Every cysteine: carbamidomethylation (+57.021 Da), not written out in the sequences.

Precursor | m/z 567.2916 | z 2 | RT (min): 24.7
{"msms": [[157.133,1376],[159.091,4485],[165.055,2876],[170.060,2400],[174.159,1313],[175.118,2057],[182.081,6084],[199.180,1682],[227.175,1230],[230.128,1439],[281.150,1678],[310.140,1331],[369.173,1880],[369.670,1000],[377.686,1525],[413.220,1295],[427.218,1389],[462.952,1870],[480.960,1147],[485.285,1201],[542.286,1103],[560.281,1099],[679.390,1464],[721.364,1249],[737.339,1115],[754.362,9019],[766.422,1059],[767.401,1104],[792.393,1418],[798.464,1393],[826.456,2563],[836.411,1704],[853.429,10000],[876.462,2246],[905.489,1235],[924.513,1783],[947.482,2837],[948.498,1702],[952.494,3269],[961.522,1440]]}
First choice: WAQRPDVVY
Match confidence: 0.99
PTMs: none; Formula: C53H76N14O14; Theoretical neutral mass: 1132.5665 Da; Cleavages seen: 6 of 8; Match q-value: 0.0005; Cleavage: one end was not made by the enzyme; Order taken from the database: Q3-R4, P5-D6
Peak assignments:
- 159.091: imm W
- 182.081: y1
- 230.128: a2
- 281.150: y2
- 369.173: b6-NH3^2+
- 377.686: b6^2+
- 427.218: b7^2+
- 542.286: b4
- 737.339: b6-NH3
- 754.362: b6
- 836.411: b7-NH3
- 853.429: b7
- 876.462: y7
- 947.482: y8
- 952.494: b8

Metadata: The origin of the sample is Nicotiana benthamiana. The study asks how TOR kinase regulates the chloroplast ppGpp synthase RSH3. Proteomic runs in Nicotiana benthamiana leaves test proximity labelling of proteins by TurboID-LST8 against a TurboID-YFP control (with or without co-expressed RSH3-GFP, 30 min or 2 h biotin). They also map phosphosites on immunoprecipitated RSH3 N-terminal region-GFP after TOR inhibition with AZD-8055 or a mock control. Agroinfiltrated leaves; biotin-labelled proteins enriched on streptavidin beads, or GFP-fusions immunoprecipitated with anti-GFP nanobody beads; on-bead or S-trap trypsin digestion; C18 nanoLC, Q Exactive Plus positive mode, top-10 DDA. Enzyme used for proteolysis: trypsin. Fragmented using HCD.